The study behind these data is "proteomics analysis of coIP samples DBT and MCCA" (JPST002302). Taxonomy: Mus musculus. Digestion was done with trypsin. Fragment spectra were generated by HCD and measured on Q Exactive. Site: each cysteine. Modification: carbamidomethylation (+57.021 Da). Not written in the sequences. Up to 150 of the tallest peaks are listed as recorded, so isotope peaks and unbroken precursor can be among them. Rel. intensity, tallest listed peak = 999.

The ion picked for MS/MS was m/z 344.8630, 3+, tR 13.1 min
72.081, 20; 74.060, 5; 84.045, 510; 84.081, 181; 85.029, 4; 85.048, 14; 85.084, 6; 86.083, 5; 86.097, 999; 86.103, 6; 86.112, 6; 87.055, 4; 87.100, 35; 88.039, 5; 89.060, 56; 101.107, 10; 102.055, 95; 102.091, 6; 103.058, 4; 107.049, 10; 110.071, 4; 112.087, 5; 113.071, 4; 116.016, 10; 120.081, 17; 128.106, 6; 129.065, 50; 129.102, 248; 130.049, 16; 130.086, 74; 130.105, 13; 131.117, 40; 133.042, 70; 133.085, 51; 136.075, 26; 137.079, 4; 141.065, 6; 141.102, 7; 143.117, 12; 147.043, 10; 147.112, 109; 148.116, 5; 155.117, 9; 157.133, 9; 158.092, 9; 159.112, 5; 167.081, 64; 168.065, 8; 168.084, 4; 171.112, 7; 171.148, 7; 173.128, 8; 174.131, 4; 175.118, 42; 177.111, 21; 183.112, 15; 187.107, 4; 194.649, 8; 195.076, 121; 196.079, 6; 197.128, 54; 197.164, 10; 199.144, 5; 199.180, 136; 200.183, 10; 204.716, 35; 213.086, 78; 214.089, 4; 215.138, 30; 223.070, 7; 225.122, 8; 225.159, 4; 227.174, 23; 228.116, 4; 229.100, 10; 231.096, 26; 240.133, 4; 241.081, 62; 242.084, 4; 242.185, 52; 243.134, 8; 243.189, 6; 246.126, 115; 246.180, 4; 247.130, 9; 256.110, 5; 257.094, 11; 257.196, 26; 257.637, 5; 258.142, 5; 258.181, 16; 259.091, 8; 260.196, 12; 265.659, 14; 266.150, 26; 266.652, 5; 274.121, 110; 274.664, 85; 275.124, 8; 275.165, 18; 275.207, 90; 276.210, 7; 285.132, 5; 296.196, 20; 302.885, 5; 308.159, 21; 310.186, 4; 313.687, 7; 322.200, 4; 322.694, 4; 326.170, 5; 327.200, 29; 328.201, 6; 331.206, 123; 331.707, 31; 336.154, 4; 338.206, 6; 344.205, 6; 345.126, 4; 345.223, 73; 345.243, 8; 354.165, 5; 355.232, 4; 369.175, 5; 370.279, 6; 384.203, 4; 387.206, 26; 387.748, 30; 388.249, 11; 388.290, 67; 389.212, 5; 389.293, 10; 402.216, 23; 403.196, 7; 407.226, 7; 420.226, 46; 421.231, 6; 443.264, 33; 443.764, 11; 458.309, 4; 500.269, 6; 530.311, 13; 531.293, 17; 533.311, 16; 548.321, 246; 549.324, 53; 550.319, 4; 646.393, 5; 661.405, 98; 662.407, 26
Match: EELLCLKK
Confidence in the match: 0.50
Lower-ranked matches: EELICLKK - 0.50
These differ only by I and L, which have the same mass.
Measured neutral mass: 1031.567 Da
Explained peaks, taking the likeliest candidate:
74.060  y1^2
84.045  Imm-E-18
84.081  Imm-K-17
85.048  Imm-E-18 iso1
85.084  Imm-K-17 iso1
86.097  Imm-L/I
101.107  Imm-K
102.055  a1
103.058  a1 iso1
129.102  y1-18
130.086  y1-17
130.105  y1-18 iso1
133.042  Imm-C(cam)
147.112  y1
148.116  y1 iso1
194.649  y3^2
199.180  internal LL-28
200.183  internal LL-28 iso1
215.138  internal EL-28
225.122  internal EL-18
227.174  internal LL
231.096  a2
241.081  b2-18
242.084  b2-18 iso1
242.185  internal LK
243.134  internal EL
243.189  internal LK iso1
246.126  internal LC-28
247.130  internal LC-28 iso1
257.196  y2-18
258.181  y2-17
259.091  b2
266.150  y4-17^2
266.652  y4-17^2 iso1
274.121  internal LC
274.664  y4^2
275.124  internal LC iso1
275.165  y4^2 iso1
275.207  y2
276.210  y2 iso1
322.694  y5-17^2
331.206  y5^2
331.707  y5^2 iso1
354.165  b3-18
370.279  y3-18
387.206  internal LLC
387.748  y6^2
388.249  y6^2 iso1
388.290  y3
389.293  y3 iso1
402.216  internal CLK
443.264  y7-18^2
443.764  y7-18^2 iso1
530.311  y4-18
531.293  y4-17
548.321  y4
549.324  y4 iso1
661.405  y5
662.407  y5 iso1